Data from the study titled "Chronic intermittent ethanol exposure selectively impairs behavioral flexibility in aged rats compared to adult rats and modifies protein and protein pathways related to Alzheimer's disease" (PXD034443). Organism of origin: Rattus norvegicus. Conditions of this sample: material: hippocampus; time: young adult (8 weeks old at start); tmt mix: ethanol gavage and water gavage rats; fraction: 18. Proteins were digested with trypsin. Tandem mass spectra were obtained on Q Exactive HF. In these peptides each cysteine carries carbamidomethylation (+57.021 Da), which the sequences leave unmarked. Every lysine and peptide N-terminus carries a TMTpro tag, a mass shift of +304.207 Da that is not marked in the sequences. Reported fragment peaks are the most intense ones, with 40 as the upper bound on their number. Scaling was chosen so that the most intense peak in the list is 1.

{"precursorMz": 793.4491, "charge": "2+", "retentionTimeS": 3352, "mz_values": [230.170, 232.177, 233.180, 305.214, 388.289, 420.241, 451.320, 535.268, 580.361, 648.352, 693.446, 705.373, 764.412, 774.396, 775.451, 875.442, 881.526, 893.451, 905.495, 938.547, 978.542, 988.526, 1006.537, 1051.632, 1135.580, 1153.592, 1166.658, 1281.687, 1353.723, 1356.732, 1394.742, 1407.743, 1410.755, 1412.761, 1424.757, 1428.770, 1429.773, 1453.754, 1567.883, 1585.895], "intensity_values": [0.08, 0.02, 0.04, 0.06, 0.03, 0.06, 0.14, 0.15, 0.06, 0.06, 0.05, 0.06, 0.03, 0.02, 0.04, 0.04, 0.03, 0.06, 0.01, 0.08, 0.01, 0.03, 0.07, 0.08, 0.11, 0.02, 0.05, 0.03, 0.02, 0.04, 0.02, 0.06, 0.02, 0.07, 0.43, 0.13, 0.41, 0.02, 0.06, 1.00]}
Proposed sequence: DDLGSTLEK (confidence 0.99)
Formula: C56[13C]14H118N12[15N]4O24 | Theoretical neutral mass: 1584.8856 Da | Precursor error: -1.2 ppm | Share of listed intensity explained: 58% | Backbone bonds with an ion: 7 of 8 | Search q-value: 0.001
Peak identities: 451.320: y(1), 580.361: y(2), 693.446: y(3), 881.526: y(5), 938.547: y(6), 1051.632: y(7), 1166.658: y(8), 420.241: b(1), 535.268: b(2), 648.352: b(3), 705.373: b(4), 893.451: b(6), 1006.537: b(7), 1135.580: b(8), 774.396: b(5)-H2O, 875.442: b(6)-H2O, 988.526: b(7)-H2O, 978.542: a(7), 1585.895: precursor, 305.214: cleaved tag